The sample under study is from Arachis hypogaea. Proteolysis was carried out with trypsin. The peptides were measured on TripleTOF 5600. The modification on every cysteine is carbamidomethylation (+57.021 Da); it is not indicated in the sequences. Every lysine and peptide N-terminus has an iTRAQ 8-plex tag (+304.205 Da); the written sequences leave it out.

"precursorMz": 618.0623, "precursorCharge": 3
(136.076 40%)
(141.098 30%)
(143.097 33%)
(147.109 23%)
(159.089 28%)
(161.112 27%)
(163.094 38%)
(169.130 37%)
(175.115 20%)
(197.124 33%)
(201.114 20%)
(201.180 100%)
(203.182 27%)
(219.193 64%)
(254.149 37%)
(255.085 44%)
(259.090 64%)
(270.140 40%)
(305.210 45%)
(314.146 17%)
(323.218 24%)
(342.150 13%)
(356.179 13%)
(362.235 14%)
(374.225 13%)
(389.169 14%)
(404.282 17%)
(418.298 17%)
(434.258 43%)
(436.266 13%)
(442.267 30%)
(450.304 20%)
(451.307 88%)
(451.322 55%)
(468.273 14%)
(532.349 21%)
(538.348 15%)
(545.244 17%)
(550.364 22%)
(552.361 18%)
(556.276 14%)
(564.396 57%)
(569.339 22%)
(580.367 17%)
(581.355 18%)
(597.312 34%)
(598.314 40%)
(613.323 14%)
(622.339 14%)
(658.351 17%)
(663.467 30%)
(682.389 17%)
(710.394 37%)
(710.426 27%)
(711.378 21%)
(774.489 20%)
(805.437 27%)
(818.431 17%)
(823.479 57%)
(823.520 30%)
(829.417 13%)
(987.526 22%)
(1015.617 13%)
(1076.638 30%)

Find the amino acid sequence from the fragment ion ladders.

The uncharged mass of the precursor at m/z 618.0623 (3+) is 1851.165 Da.

The y series is read from the C-terminus and starts from water plus a proton (19.018):
y1 451.322: +432.304 = K(+304.21)
y2 564.396: +113.074 = L/I
y3 663.467: +99.071 = V
Spacing between the final y ion and MH+: 1188.71 = residues left unassigned

b series, N-terminal end first, starting from the mass of a proton (1.007):
b1 434.258: +433.251 = E with the terminal +304.21
b2 597.312: +163.054 = Y
b3 710.394: +113.082 = L/I
b4 823.479: +113.085 = L/I
b 1076.638: +253.159 = a mass that would fit P + R

Joining the ladders at b 1076.638 and y 663.467: 113.07 = L/I

Result: EYLL<253.159>LVLK, incomplete where a mass is shown. Mass does not tell L from I, so L stands for either.

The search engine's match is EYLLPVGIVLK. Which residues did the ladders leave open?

The gap of 253.159 is PVG, calculated 253.143.
Calculated mass 1851.169 Da; observed 1851.165 Da.

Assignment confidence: 0.99
Peak labels:
m/z 564.40: y2
m/z 823.48: b4
m/z 451.32: y1
m/z 305.21: cleaved tag
m/z 434.26: b1
m/z 136.08: imm(Y)
m/z 710.39: b3
m/z 254.15: internal-PVG
m/z 597.31: b2
m/z 1076.64: b7
m/z 663.47: y3